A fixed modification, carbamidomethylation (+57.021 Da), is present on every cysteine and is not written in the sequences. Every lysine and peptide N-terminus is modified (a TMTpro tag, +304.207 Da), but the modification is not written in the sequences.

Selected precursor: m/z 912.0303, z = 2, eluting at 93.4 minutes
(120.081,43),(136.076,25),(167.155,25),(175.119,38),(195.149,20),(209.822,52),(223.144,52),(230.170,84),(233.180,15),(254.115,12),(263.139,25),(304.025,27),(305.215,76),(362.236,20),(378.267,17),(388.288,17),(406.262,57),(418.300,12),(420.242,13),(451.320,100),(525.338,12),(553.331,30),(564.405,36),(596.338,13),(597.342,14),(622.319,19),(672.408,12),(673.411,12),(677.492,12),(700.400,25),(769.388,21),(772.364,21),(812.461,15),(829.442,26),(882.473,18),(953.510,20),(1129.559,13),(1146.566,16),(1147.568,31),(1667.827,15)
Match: TFFETSEILK (0.99)
Modified residues: only the fixed ones
Molecular formula: C73[13C]14H137N13[15N]4O24
Precursor error: +4.8 ppm
Share of listed intensity explained: 41%
Backbone bonds with an ion: 7 of 9
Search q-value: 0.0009
Source protein: UDP-glucuronosyltransferase (Ugt1a5, Q8VD45)
Residues: 106-115
Protein's organism: Rattus norvegicus
Stretches of unproven order: T5-E7
Fragment annotation: 120.08 = F immonium, 305.22 = cleaved tag, 378.27 = a1, 406.26 = b1, 451.32 = y1, 525.34 = a2, 553.33 = b2, 564.41 = y2, 672.41 = a3, 677.49 = y3, 700.40 = b3, 829.44 = b4, 1146.57 = b7

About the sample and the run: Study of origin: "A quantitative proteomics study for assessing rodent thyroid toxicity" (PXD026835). organism=Rattus norvegicus. Tissue lysed in RIPA buffer with inhibitors; SP3 digestion with trypsin; TMTpro 16-plex labelling; two fractions; nano-LC (UltiMate 3000, NanoMate ESI) on Q Exactive HF, top-15 data-dependent acquisition. The sample: strain: Wistar (RjHan:WI), male; material: liver; fraction: 1. Protein digestion was performed with trypsin. Instrument and fragmentation method: Q Exactive HF, HCD.